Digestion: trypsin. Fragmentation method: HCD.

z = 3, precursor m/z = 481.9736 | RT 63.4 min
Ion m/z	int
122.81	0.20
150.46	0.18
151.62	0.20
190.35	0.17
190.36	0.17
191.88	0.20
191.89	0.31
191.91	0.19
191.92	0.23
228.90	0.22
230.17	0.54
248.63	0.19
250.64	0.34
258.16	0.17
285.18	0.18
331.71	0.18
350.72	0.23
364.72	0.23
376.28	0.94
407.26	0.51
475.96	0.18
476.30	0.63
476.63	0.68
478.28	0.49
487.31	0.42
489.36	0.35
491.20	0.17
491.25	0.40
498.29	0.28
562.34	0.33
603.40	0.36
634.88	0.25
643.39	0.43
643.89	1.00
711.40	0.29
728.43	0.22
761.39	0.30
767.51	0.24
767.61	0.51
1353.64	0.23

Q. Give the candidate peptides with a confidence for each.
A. (+229.16)-REVNLNIK(+229.16)
How sure: secure, 99%

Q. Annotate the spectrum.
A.
- cleaved tag, 230.17
- b2++, 258.16
- b4++, 364.72
- y1, 376.28
- y5-NH3++, 407.26
- precursor-H2O+++, 475.96
- precursor-NH3+++, 476.30
- precursor-NH3+++ isotope, 476.63
- b6++, 478.28
- a2, 487.31
- y2, 489.36
- b2-NH3, 498.29
- y3, 603.40
- b4-NH3, 711.40
- b4, 728.43

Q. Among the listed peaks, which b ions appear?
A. b2, b4 and b6.